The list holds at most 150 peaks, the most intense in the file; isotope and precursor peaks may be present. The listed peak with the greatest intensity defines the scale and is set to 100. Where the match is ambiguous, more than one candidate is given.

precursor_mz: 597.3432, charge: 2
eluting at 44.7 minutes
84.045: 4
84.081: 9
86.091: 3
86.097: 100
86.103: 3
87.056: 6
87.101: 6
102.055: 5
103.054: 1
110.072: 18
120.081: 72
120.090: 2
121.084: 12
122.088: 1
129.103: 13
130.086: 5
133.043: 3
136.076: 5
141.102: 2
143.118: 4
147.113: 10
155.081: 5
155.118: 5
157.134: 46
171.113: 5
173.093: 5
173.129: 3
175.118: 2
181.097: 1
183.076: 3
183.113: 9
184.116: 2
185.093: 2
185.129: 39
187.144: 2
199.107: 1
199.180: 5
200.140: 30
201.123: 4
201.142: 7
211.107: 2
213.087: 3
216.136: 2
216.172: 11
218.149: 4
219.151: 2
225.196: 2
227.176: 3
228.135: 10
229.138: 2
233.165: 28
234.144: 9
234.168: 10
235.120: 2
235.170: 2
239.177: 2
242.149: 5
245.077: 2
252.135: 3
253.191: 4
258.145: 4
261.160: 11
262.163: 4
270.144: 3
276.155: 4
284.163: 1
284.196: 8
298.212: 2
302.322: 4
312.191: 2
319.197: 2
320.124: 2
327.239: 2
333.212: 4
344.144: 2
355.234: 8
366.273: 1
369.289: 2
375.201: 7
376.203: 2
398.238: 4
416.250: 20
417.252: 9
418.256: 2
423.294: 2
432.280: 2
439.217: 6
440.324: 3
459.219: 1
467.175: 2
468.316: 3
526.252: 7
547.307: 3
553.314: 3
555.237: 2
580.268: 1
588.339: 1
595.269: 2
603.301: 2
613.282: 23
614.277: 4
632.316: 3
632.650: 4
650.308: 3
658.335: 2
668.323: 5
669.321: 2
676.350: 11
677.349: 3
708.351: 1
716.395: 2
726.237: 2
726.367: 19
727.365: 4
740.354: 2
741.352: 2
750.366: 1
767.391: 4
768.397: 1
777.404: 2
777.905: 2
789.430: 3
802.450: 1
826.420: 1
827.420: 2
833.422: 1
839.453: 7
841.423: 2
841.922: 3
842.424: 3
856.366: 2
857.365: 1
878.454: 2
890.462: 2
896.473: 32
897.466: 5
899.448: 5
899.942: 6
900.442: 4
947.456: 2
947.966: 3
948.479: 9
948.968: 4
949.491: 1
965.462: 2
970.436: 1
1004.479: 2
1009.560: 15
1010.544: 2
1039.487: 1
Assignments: 84.05 -> imm E-H2O, 84.08 -> imm K-NH3, 86.10 -> imm L/I, 87.10 -> imm L/I 13C, 102.06 -> imm E, 129.10 -> y1-H2O, 130.09 -> y1-NH3, 136.08 -> imm Y, 143.12 -> int LG-CO, 147.11 -> y1, 157.13 -> a2, 171.11 -> int LG, 173.13 -> int IS-CO, 183.11 -> int IS-H2O, 184.12 -> int IS-H2O 13C, 185.13 -> b2, 199.18 -> int LL-CO, 201.12 -> int IS, 227.18 -> int LL, 258.15 -> y2-H2O, 276.16 -> y2, 284.20 -> int LLG, 298.21 -> b3, 327.24 -> a4, 355.23 -> b4, 439.22 -> y3, 440.32 -> a5, 467.18 -> int SSYE, 468.32 -> b5, 526.25 -> y4, 553.31 -> y10-NH3^2, 588.34 -> precursor-H2O^2, 595.27 -> y5-H2O, 613.28 -> y5, 708.35 -> y6-H2O, 726.37 -> y6, 727.37 -> y6 13C, 839.45 -> y7, 878.45 -> y8-H2O, 896.47 -> y8, 1009.56 -> y9
Call: ALLGLISSYEK (0.99)
Chemical formula: C55H92N12O17
Calculated monoisotopic mass: 1192.6703 Da
Matched intensity: 46%
Cleavages seen: 9 of 10
Species: Giardia duodenalis
Observed mass: 1192.672 Da
Probably co-isolated: EAEDKIVNTLEDVVSK, 3+, precursor 596.98. Ions: 234.14 -> y2, 333.21 -> y3, 432.28 -> y4, 547.31 -> y5, 676.35 -> y6, 789.43 -> y7, 899.45 -> b8

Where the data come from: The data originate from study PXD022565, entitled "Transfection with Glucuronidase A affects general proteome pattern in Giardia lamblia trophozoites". The sample analysed here came from Giardia duodenalis assemblage B. The sample: strain: WBC6; material: trophozoites; genotype: wild type (untransfected); medium: modified TYI-S-33. Proteolysis: trypsin. Fragmentation by HCD; spectra measured on Q Exactive HF.